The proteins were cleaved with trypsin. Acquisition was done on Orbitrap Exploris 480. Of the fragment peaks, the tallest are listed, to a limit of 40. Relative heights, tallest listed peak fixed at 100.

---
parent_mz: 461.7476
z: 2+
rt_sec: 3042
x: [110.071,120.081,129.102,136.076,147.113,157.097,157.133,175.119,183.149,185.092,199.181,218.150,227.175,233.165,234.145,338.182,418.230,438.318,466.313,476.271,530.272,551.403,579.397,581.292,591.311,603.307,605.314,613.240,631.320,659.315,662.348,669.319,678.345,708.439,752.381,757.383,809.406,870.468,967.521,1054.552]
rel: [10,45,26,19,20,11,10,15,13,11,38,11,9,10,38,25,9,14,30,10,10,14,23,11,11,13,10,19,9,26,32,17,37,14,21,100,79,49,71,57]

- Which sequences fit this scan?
  1. LGFETVEK	0.99

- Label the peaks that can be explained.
  F immonium 120.081
y1-H2O 129.102
y1 147.113
y4 476.271
y5 605.314
y6 752.381
y7 809.406

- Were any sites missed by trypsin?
  Zero.

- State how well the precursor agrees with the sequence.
  Compared with the calculated m/z (461.7477), the error amounts to -0.1 ppm.